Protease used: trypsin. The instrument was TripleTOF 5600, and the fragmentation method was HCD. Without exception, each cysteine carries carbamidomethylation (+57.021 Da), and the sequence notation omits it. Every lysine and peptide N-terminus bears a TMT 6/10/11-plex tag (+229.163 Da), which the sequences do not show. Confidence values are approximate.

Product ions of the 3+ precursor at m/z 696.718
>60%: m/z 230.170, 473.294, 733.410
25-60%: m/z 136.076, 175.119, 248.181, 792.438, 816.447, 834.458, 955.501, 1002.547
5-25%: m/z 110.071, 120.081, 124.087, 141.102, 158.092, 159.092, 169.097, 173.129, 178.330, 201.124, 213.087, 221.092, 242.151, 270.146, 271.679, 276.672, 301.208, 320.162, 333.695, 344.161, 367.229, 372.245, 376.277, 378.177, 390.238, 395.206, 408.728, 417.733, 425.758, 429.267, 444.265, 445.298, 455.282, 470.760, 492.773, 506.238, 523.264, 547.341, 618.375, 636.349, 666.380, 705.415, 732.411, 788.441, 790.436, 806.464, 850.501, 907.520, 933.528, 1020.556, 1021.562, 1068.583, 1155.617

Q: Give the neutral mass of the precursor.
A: 2087.132 Da = 3 × (m/z − 1.00728).

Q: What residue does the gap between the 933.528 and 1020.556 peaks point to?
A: Measured gap 87.028 versus residue mass 87.032: a match to serine (S).

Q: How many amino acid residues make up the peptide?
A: Number of residues: 17.

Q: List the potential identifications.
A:
- AATPYTVSIYGVIQGYR (very strong)

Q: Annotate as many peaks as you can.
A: 136.076 imm Y, 158.092 y1-17, 173.129 internal-TV-28, 175.119 y1, 201.124 internal-TV, 221.092 internal-YG, 230.170 cleaved tag, 242.151 internal-IQ, 270.146 internal-ATP, 301.208 b1, 320.162 internal-YGV, 372.245 b2, 378.177 y3-17, 395.206 y3, 445.298 a3, 455.282 b3-18, 473.294 b3, 506.238 y4-17, 523.264 y4, 636.349 y5, 705.415 a5, 733.410 b5, 792.438 y7, 806.464 a6, 816.447 b6-18, 834.458 b6, 933.528 b7, 955.501 y8, 1002.547 b8-18, 1020.556 b8, 1068.583 y9, 1155.617 y10

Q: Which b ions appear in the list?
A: b1, b2, b3, b5, b6, b7 and b8.

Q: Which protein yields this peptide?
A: Tenascin (TNC, P24821), residues 1136 to 1152.

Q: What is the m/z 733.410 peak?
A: mz=733.410; ion=b5; description=the first 5 residues (AATPY), charge 1+